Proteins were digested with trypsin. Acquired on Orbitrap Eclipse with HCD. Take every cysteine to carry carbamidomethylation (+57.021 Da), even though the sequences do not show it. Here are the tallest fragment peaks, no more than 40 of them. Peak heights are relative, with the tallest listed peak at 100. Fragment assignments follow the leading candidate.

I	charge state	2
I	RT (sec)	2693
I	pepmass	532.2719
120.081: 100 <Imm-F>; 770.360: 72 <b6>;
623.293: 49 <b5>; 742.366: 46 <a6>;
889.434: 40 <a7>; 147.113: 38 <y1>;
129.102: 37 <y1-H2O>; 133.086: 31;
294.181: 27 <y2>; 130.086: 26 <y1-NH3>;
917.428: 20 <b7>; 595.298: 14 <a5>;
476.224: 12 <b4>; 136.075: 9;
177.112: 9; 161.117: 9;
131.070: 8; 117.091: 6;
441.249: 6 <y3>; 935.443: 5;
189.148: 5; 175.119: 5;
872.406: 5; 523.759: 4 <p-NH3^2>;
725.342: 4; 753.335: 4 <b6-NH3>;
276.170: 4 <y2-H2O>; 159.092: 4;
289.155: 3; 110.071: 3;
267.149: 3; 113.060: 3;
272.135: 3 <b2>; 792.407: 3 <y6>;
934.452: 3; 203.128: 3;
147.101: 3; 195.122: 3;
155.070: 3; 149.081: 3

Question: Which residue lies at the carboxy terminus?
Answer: Lysine, symbol K.

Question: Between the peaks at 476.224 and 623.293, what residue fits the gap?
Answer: The residue matching the gap of 147.069 is phenylalanine (F), residue mass 147.068.

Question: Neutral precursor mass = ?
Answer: 1062.529 Da, found by subtracting 1.00728 from the m/z and multiplying the difference by 2.

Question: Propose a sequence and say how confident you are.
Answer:
* RDFGFFFK: 0.99